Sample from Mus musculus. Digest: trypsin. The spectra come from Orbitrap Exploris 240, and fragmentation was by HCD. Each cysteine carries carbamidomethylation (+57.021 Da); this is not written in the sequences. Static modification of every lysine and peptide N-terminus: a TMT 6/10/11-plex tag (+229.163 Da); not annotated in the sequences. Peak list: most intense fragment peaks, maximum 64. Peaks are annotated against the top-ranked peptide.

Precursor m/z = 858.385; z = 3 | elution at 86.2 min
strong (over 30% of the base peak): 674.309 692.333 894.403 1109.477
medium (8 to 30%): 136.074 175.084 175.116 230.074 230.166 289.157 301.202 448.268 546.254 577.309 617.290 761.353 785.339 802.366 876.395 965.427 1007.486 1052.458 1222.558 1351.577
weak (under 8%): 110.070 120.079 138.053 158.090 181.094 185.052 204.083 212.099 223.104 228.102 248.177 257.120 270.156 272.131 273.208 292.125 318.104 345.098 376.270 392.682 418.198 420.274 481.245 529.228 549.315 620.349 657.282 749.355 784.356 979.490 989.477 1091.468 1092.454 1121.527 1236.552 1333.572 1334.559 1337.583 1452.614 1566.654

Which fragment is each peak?
ion	m/z
y(1)	175.116
y(2)	289.157
y(3)	418.198
y(4)	546.254
y(5)	617.290
y(6)	674.309
y(7)	802.366
y(8)	965.427
y(9)	1052.458
y(10)	1109.477
y(11)	1222.558
y(12)	1337.583
y(13)	1452.614
y(14)	1566.654
b(1)	301.202
b(2)	448.268
b(3)	577.309
b(4)	692.333
b(5)	894.403
b(6)	1007.486
b(7)	1121.527
b(8)	1236.552
b(9)	1351.577
y(1)-NH3	158.090
y(2)-NH3	272.131
y(4)-NH3	529.228
y(6)-NH3	657.282
y(7)-H2O	784.356
y(7)-NH3	785.339
y(7)-H2O 2+	392.682
y(10)-H2O	1091.468
y(10)-NH3	1092.454
b(5)-H2O	876.395
b(6)-H2O	989.477
b(9)-H2O	1333.572
b(9)-NH3	1334.559
a(1)	273.208
a(2)	420.274
a(3)	549.315
a(6)	979.490
internal-ND	230.074
internal-QGA	257.120
internal-YQ	292.125
internal-DW[+15.9949]	318.104
internal-NDD	345.098
F immonium	120.079
Y immonium	136.074
whole tag	230.166

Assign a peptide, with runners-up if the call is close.
AFEDW[+15.9949]LNDDLGSYQGAQENR (confidence 0.90)

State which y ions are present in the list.
y1, y2, y3, y4, y5, y6, y7, y8, y9, y10, y11, y12, y13 and y14.

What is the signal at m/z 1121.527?
The peak at m/z 1121.527 comes from b(7), that is, the first 7 residues (AFEDWLN), charge 1+.

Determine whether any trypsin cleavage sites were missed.
Missed cleavages: none.

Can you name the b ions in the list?
b1, b2, b3, b4, b5, b6, b7, b8 and b9.